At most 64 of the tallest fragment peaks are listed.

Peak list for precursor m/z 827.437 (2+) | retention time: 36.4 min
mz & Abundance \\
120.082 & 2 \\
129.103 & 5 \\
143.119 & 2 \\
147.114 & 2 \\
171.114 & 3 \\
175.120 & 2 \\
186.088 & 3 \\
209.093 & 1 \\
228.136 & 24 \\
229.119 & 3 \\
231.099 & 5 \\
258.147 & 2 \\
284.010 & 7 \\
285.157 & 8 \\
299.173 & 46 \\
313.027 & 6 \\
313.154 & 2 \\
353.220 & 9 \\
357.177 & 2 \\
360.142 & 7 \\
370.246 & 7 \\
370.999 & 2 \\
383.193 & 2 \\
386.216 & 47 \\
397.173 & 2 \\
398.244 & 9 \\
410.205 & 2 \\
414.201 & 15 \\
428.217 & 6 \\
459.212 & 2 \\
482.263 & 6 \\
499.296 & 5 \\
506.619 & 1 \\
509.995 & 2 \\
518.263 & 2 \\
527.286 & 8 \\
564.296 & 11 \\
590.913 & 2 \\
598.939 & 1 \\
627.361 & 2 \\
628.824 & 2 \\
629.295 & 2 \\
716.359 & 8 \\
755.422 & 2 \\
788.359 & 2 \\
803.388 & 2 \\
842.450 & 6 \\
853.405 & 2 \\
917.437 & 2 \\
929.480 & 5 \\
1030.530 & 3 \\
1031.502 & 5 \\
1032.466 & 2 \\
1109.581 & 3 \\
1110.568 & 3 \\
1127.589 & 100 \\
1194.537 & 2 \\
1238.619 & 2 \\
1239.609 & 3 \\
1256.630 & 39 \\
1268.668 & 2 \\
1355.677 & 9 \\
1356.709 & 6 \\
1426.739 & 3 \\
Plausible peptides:
1) INAVEPTSSQQIPNR, confident
Modified residues: none; Intensity explained: 76%; Bond coverage: 12 of 14; Organism: Homo sapiens; Observed mass: 1652.859 Da; Residues the ladder does not order: I1-N2, P13-N14
Annotated peaks:
* 1127.589 = y10
* 386.216 = y3
* 299.173 = b3
* 1256.630 = y11
* 228.136 = b2
* 414.201 = internal-NAVE
* 564.296 = y10++
* 398.244 = b4
* 527.286 = b5
* 285.157 = internal-NAV
* 370.246 = a4
* 842.450 = y7
* 929.480 = y8
* 499.296 = y4
* 1239.609 = y11-NH3
* 1426.739 = y13
* 229.119 = internal-VE
* 1030.530 = y9
* 186.088 = internal-NA
* 171.114 = internal-AV
* 1110.568 = y10-NH3
* 1109.581 = y10-H2O
* 143.119 = internal-AV-CO
* 1238.619 = y11-H2O
* 755.422 = y6
* 629.295 = internal-PTSSQQ
* 1268.668 = b12
* 175.120 = y1
* 628.824 = y11++
* 627.361 = y5

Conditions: Taxonomy: Homo sapiens. Fragmentation technique: HCD.